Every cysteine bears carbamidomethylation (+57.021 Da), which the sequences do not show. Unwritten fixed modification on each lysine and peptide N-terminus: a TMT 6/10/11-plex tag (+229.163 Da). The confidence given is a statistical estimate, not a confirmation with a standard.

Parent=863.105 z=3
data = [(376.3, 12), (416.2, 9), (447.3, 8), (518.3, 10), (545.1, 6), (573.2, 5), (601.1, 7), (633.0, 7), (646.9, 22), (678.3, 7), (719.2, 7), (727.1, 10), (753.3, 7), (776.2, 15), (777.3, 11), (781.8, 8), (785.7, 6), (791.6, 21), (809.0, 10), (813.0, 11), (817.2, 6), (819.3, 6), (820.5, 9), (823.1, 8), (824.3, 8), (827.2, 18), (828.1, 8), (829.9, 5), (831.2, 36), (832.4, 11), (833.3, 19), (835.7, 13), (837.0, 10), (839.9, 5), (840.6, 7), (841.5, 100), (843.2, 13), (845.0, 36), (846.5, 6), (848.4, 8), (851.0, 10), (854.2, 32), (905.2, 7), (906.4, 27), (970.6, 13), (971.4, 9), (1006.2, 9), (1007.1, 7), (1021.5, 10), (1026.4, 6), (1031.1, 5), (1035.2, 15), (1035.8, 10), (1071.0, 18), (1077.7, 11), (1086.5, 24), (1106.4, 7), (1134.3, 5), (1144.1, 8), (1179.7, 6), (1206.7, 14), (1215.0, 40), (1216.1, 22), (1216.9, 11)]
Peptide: ADEKWGFCETEEEAAK, 99%
PTMs: only the fixed ones
Calculated monoisotopic mass: 2586.2881 Da
Matched intensity: 41%
Organism: Homo sapiens
Precursor neutral mass: 2586.293 Da
Fragment ions:
376.3	y1
416.2	b2
447.3	y2
518.3	y3
545.1	b3
573.2	b6(2+)
646.9	b7(2+)
727.1	b8(2+)
776.2	y5
791.6	b9(2+)
841.5	b10(2+)
843.2	y12(2+)
905.2	y6
906.4	b11(2+)
1006.2	y7
1007.1	y7 isotope
1026.4	b13-H2O(2+)
1035.8	b13(2+)
1071.0	b14(2+)
1086.5	y14(2+)
1106.4	b15(2+)
1144.1	y15(2+)

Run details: The sample derives from Homo sapiens. Conditions of this sample: run type: fraction series; material: hiPSC-derived pancreatic endocrine cells and adult pancreatic islets (mixed in TMT pool); extract: basic pH reversed-phase peptide fraction. The digestion used trypsin. Acquisition details: instrument Orbitrap Fusion, fragmentation CID. Fragment tolerance: 0.5 m/z.